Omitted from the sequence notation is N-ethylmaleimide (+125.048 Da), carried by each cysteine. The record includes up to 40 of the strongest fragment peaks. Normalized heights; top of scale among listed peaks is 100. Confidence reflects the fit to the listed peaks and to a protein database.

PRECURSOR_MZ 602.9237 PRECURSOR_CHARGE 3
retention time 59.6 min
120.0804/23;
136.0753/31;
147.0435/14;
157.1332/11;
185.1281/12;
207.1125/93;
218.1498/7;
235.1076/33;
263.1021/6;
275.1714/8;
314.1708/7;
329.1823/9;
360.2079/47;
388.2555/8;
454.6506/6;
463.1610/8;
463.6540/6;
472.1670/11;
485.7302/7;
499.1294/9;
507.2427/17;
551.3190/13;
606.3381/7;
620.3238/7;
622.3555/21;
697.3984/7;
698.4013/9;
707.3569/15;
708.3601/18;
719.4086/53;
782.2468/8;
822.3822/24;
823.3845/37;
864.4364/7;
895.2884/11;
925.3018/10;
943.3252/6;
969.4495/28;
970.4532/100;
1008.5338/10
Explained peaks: 218.1498 y2 +AK, 275.1714 y3 +G, 388.2555 y4 +L, 551.3190 y5 +Y, 622.3555 y6 +A, 719.4086 y7 +P, 360.2079 y7 2+, 185.1281 b2 +LA, 314.1708 b3 +E, 925.3018 b9, 157.1332 a2, 136.0753 imm Y
Potential peptides:
- LAEMPADSGYPAYLGAK + an iron(III) ion in place of three protons (+52.911 Da) (site open) - fairly high, 90%
Neutral mass: 1805.749 Da

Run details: Species in the dataset: Yarrowia lipolytica and Rhodotorula toruloides. The sample: strain: IFO0880; material: cells; method: label-free data-dependent acquisition, Orbitrap Fusion Lumos. Digestion enzyme: trypsin. Fragment ions were generated by HCD.